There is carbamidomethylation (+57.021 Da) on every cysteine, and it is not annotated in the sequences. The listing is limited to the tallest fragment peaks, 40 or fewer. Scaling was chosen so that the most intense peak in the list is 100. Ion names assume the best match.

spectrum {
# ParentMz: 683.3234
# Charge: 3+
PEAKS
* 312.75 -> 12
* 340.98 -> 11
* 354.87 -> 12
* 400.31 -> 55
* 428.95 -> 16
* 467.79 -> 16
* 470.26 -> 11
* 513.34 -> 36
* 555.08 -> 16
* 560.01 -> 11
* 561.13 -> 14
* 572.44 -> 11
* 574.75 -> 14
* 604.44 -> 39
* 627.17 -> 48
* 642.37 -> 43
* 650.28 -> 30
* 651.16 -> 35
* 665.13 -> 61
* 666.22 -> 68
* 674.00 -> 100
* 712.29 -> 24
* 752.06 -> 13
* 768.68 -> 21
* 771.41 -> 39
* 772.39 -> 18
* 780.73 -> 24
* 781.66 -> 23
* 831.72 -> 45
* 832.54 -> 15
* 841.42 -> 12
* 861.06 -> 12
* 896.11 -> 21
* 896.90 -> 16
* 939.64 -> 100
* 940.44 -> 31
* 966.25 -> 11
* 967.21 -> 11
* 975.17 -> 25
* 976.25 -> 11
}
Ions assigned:
  400.31 y3+
  467.79 y7++
  470.26 b5-H2O+
  513.34 y4+
  604.44 y10++
  642.37 y5+
  650.28 y17+++
  712.29 b7+ or y12++
  768.68 b14++
  771.41 y6+
  772.39 y6+ 13C
  780.73 y13++
  831.72 y14++
  841.42 b8+
  896.11 y15++
  939.64 y16++
  975.17 y17++
ID: VASETHSEGSEYEELPKR
Reliability: very high
Theoretical neutral mass: 2046.9494 Da
Mass error: -0.5 ppm
Protein: Protein PRRC2B (PRRC2B, Q5JSZ5)
Location: 1130-1147
Species: Homo sapiens
Neutral mass: 2046.948 Da

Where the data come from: The sample is from Homo sapiens. Experimental condition: strain: MCF-7; material: cells; extract: immunoprecipitate, in-gel trypsin digest. Enzyme used for proteolysis: trypsin. Low-resolution MS/MS; allow 0.5 m/z on fragment masses.